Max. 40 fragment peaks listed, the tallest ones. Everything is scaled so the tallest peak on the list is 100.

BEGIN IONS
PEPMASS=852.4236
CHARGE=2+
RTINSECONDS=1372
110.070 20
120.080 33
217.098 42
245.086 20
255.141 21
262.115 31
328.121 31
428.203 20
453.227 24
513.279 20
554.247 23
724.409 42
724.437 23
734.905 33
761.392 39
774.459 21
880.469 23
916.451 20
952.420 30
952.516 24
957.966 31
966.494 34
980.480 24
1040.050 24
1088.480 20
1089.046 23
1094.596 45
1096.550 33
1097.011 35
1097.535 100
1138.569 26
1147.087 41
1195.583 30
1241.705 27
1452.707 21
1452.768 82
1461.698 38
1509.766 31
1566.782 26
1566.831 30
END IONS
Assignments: y6 = 724.409, y9 +EQL = 1094.596, y10 +F = 1241.705, y12 +PN = 1452.768, y13 +G = 1509.766, y14 +G = 1566.782, b9 = 980.480, y2-NH3 = 255.141, imm. H = 110.070, imm. F = 120.080
Best match: HGGPNFEQLPINQPR
Confidence in the match: highly likely
Theoretical neutral mass: 1702.8540 Da; Matched intensity: 28%; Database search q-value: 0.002; From protein: Catalase (An01g01550, A2Q7Q4); Measured neutral mass: 1702.833 Da

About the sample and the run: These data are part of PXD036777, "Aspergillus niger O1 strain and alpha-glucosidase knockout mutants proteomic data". The sample is from Aspergillus niger CBS 513.88. Recorded for this sample: strain: O1; material: culture supernatant (secretome); medium: fermentation medium (glucose, soybean flour, corn steep liquor); extract: in-gel tryptic digest. For digestion, trypsin was used. Data were collected on TripleTOF 5600.